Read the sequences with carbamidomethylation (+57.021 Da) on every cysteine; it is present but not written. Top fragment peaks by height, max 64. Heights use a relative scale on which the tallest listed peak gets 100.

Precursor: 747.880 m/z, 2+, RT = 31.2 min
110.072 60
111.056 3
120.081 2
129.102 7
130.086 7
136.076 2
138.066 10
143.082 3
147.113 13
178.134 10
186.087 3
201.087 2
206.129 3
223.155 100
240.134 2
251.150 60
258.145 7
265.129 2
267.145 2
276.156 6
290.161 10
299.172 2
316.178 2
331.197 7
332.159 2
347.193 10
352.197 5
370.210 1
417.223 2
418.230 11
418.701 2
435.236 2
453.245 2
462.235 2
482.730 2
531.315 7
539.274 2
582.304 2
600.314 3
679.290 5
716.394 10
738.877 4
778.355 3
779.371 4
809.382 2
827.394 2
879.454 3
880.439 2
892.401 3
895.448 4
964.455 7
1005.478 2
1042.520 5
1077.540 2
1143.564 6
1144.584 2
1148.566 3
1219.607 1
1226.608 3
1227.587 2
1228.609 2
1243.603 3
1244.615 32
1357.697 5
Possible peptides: not identified

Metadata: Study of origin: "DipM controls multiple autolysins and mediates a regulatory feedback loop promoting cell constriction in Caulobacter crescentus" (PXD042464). This sample is of Caulobacter vibrioides origin. Experimental condition: strain: NA1000 derivative; material: cells; extract: anti-FLAG co-immunoprecipitation after formaldehyde crosslinking. Digestion enzyme: trypsin. The mass spectrometer used was Q Exactive Plus, with HCD as the fragmentation method.